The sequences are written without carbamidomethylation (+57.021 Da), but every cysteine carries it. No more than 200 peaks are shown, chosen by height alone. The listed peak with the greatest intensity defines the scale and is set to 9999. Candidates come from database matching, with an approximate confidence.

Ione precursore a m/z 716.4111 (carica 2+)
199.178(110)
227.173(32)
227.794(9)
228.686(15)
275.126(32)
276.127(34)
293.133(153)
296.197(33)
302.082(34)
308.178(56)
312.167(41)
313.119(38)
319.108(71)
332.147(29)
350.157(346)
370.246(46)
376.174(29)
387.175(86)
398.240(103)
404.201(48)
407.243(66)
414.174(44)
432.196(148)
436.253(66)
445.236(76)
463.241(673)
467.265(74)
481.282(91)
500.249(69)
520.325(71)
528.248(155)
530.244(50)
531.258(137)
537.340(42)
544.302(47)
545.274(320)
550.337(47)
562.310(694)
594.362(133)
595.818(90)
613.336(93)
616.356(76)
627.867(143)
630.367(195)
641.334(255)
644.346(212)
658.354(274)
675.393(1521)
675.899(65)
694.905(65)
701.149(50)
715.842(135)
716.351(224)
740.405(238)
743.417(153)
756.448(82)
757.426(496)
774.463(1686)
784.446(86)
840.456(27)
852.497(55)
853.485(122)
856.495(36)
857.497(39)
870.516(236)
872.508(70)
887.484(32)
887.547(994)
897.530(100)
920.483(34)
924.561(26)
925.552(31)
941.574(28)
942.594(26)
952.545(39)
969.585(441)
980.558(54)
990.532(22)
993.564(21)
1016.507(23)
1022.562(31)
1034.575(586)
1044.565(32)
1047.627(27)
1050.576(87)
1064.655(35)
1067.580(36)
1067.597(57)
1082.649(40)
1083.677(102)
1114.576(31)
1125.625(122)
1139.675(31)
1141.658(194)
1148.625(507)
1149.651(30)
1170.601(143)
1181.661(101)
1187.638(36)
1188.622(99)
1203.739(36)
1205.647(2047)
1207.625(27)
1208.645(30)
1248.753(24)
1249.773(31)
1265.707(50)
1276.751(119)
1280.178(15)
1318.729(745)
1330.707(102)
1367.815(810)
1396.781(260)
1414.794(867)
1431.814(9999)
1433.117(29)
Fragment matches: a2 at 199.178; b2 at 227.173; y2-H2O at 275.126; y2 at 293.133; int. GNM(+15.99) at 319.108; y3-H2O at 332.147; y3 at 350.157; a4 at 370.246; b4 at 398.240; int. VLGH at 407.243; y4 at 463.241; b5-NH3 at 528.248; b5 at 545.274; y5 at 562.310; b6-CH4SO at 594.362; b12-NH3 2+ at 630.367; b6-NH3 at 641.334; b6 at 658.354; y6 at 675.393; b7-NH3 at 740.405; b7 at 757.426; y7 at 774.463; b8-H2O at 852.497; b8-NH3 at 853.485; b8 at 870.516; y8 at 887.547; b9-NH3 at 952.545; b9 at 969.585; y9 at 1034.575; b10-H2O at 1064.655; b11 at 1139.675; y10 at 1148.625; y11-NH3 at 1188.622; y11 at 1205.647; a12 at 1248.753; b12 at 1276.751; y12 at 1318.729; precursor at 1431.814
Possible sequences: {"LLGNM(+15.99)IVIVLGHH": 0.99}
Mods: oxidation on M5; Molecular formula: C65H110N18O16S; Calculated mass: 1430.8068 Da; Explained intensity: 78%; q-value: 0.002; Measured neutral mass: 1430.808 Da; Specificity: one end was not made by the enzyme

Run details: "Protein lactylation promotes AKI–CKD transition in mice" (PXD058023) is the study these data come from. The sample analysed here came from Mus musculus. The sample: material: kidney. Enzymatic digestion was performed using trypsin. The instrument used was timsTOF Pro. The peak lists were processed by MaxQuant, which moves fragments of known charge to their 1+ m/z.